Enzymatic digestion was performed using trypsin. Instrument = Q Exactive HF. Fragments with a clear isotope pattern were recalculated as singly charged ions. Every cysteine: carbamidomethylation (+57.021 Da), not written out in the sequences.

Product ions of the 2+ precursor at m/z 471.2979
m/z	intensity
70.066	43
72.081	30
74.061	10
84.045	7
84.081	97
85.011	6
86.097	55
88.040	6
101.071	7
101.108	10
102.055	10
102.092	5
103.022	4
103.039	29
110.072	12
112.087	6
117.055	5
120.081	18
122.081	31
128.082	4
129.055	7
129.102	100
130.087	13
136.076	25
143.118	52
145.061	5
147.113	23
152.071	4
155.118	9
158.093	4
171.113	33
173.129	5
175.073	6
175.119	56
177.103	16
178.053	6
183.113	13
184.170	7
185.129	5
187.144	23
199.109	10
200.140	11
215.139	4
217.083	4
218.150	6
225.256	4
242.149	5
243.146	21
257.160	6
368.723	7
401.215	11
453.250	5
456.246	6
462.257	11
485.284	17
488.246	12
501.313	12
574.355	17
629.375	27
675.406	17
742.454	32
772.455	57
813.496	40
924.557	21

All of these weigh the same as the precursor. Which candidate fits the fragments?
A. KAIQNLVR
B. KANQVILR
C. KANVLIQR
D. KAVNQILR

KAIQNLVR (A).

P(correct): 0.99
Explained peaks: {"y1 +R": 175.119, "y4 +NLV": 501.313, "y5 +Q": 629.375, "y6 +I": 742.454, "y7 +A": 813.496, "b2 +KA": 200.140, "y1-NH3": 158.093, "y2-NH3": 257.160, "b2-NH3": 183.113, "a1": 101.108, "V immonium": 72.081, "Q-NH3 immonium": 84.045, "K-NH3 immonium": 84.081, "L/I immonium": 86.097, "Q immonium": 101.071, "R-NH3 immonium": 112.087}